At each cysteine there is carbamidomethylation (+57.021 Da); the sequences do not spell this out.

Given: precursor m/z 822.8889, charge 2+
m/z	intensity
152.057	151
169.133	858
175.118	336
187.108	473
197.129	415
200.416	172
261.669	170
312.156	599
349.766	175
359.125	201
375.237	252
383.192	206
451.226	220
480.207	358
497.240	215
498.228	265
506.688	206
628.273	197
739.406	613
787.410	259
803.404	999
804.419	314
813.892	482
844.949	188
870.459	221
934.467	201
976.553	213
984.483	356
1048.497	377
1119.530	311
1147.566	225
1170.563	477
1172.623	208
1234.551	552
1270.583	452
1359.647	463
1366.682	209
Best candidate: DVPVDANMPM[Oxidation]SPTVR 80%; else DVPVDANM[Oxidation]PMSPTVR 20%
Taxon: Cupriavidus metallidurans | Precursor neutral mass: 1643.763 Da
Annotation for the first candidate:
  175.12 y1
  187.11 a2
  312.16 b3
  375.24 y3
  383.19 internal PVDA
  497.24 internal PVDAN
  628.27 internal PVDANM
  739.41 y7-CH4SO
  803.40 y7
  813.89 precursor-H2O 2+
  934.47 y8
  1048.50 y9
  1119.53 y10
  1170.56 y11-CH4SO
  1234.55 y11
  1366.68 y13-CH4SO

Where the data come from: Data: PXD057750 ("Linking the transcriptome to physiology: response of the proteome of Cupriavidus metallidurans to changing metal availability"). The analysed material came from Cupriavidus metallidurans CH34. Conditions of this sample: medium: Tris-buffered mineral salt medium with sodium gluconate. Cleaved with trypsin. Instrument: Orbitrap Exploris 480; fragmentation: HCD.